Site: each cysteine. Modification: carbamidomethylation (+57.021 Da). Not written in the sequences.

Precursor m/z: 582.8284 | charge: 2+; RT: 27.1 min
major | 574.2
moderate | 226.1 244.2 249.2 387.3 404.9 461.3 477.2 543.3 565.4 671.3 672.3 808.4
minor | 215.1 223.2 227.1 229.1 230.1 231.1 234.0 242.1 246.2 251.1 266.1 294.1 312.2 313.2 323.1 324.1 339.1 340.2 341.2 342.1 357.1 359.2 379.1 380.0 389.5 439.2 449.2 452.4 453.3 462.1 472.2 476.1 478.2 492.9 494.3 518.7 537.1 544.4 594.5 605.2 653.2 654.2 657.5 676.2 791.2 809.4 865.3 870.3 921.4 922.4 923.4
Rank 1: QDIHQALLAR, 0.99
PTMs: none
Elemental formula: C50H85N17O15
Calculated mass: 1163.6411 Da
Explained intensity: 67%
Backbone bonds with an ion: 8 of 9
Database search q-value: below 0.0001
Protein: Uric acid degradation bifunctional protein PucL (pucL, O32141)
Location: 126-135
Measured neutral mass: 1163.642 Da
Order not shown by the fragments: A9-R10
Identified fragments:
mz,ion
226.1,b_2-H2O
229.1,y_2-NH3
244.2,b_2
246.2,y_2
339.1,b_3-H2O
342.1,y_3-NH3
357.1,b_3
359.2,y_3
404.9,y_7^2
461.3,y_8^2
472.2,y_4
476.1,b_4-H2O
477.2,b_4-NH3
478.2,b_4-NH3 13C
494.3,b_4
518.7,y_9^2
543.3,y_5
544.4,y_5 13C
574.2,p-H2O^2
605.2,b_5-NH3
671.3,y_6
672.3,y_6 13C
676.2,b_6-NH3
808.4,y_7
809.4,y_7 13C

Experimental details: Biological source: Bacillus subtilis subsp. subtilis NCIB 3610 = ATCC 6051 = DSM 10. Conditions of this sample: strain: NCIB 3610; material: pellicle biofilm cells; time: 28 h. enzyme=trypsin. The spectra were recorded with HCD fragmentation. Fragment masses are of low resolution, good to about 0.5 m/z.